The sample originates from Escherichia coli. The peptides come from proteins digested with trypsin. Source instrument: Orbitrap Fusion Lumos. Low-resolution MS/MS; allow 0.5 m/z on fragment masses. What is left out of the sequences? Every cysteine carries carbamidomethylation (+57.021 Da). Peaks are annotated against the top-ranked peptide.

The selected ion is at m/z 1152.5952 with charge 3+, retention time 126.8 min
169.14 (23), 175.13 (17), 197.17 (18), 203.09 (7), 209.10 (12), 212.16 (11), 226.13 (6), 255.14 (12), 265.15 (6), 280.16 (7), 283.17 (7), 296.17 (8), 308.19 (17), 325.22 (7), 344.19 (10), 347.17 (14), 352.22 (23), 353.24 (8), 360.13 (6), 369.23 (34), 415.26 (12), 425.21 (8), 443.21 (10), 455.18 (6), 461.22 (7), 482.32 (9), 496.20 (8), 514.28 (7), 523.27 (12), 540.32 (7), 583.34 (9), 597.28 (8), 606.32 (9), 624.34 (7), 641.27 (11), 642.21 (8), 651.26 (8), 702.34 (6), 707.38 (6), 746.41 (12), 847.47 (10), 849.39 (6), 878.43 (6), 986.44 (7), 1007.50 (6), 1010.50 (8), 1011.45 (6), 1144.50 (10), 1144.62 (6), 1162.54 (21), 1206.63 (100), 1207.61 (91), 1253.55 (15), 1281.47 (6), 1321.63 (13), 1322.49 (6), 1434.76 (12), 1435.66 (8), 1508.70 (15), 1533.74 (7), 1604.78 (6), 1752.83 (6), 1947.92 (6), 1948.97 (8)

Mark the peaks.
175.13 [y1 +R], 369.23 [y3 +PP], 482.32 [y4 +L], 583.34 [y5 +T], 746.41 [y6 +Y], 847.47 [y7 +T], 1010.50 [y8 +Y], 1206.63 [y10 +PV], 1321.63 [y11 +D], 1434.76 [y12 +L], 1533.74 [y13 +V], 1604.78 [y14 +A], 1947.92 [y17 +PVF], 203.09 [b2 +TT], 702.34 [b7], 849.39 [b8 +F], 425.21 [b8^2], 986.44 [b9 +H], 1144.50 [b11 +SA], 1281.47 [b12 +H], 641.27 [b12^2], 1508.70 [b14 +VQ], 255.14 [y2-NH3], 347.17 [a4], 1253.55 [a12], 1207.61 [y10+i], 1322.49 [y11+i], 1435.66 [y12+i], 1948.97 [y17+i]

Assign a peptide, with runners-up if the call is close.
1. TTGDKQAFHSAHVQPVFAVLDPVYTYTLPPR [0.99]

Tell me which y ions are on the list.
y1, y3, y4, y5, y6, y7, y8, y10, y11, y12, y13, y14 and y17.

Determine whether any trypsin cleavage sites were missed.
The count is 1, after K5.

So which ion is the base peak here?
The peak at m/z 1206.63 is the ion y10, which here means the last 10 residues (PVYTYTLPPR), charge 1+.